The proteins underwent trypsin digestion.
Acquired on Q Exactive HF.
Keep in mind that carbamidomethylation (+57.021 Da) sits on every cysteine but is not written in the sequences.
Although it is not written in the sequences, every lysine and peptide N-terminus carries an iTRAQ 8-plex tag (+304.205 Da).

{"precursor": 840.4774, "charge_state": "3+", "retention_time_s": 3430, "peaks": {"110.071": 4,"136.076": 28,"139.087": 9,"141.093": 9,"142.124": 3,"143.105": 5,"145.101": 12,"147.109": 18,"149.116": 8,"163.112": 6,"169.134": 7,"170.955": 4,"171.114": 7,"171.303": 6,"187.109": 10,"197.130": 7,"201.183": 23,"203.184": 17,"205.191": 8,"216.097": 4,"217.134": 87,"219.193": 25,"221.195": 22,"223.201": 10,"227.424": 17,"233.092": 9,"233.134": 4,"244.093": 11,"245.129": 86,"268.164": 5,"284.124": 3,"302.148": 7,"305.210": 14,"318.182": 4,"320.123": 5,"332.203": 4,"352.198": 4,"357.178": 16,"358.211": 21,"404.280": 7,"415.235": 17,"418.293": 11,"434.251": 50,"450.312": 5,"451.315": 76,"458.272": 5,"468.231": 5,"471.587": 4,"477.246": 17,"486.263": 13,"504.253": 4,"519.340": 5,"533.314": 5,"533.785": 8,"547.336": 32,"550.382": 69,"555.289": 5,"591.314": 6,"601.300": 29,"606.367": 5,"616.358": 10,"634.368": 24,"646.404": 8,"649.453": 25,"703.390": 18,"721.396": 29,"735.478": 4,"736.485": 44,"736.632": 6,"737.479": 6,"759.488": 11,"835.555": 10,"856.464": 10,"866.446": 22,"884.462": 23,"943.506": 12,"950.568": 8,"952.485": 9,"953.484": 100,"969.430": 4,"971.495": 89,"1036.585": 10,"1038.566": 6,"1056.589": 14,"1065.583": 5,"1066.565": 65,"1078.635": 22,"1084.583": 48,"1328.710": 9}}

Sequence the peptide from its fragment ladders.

The 3+ precursor at m/z 840.4774 corresponds to a neutral mass of 2518.410 Da.

With water plus a proton (19.018) as the starting point, the y ladder from the C-terminus reads:
y1 451.315: +432.297 = K(+304.21)
y2 550.382: +99.067 = V
y3 649.453: +99.071 = V
y4 736.485: +87.032 = S
y5 835.555: +99.070 = V
y6 950.568: +115.013 = D
y(n) 1078.635: +128.067 = a gap consistent with Q, or A + G
Delta mass, final y ion to intact peptide (MH+): 1440.78 = unidentified residues

Reading the b ions from the N-terminus, with a proton (1.007) as the start:
b1 434.251: +433.244 = E with the terminal +304.21
b2 547.336: +113.085 = L/I
b3 634.368: +87.032 = S
b4 721.396: +87.028 = S
b5 884.462: +163.066 = Y
b6 971.495: +87.033 = S
b7 1084.583: +113.088 = L/I
b9 1328.710: +244.127 = a gap consistent with F + P, or L/I + M

Across the two ladders, b 1328.710 to the complement of y 1078.635: 113.08 = L/I

From these steps alone: ELSSYSL{244.127}L{128.067}DVSVVK. I and L are not distinguished.

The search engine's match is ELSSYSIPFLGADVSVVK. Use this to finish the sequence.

244.127 Da is PF, whose residues add up to 244.121.
128.067 Da is GA, whose residues add up to 128.059.
Peptide mass: 2518.414 Da (calculated).

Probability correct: 99%
Interpreted peaks: 953.484 b6-H2O, 971.495 b6, 217.134 internal PF-CO, 245.129 internal PF, 451.315 y1, 550.382 y2, 1066.565 b7-H2O, 434.251 b1, 1084.583 b7, 736.485 y4, 547.336 b2, 721.396 b4, 136.076 imm(Y), 649.453 y3, 634.368 b3, 884.462 b5, 1078.635 y8, 866.446 b5-H2O, 358.211 internal IPF, 703.390 b4-H2O, 415.235 internal PFLG, 357.178 internal LGAD, 1056.589 a7, 305.210 cleaved tag, 244.093 internal GAD, 856.464 a5, 616.358 b3-H2O, 835.555 y5, 187.109 internal VS, 1328.710 b9, 950.568 y6, 171.114 internal LG, 519.340 a2, 606.367 a3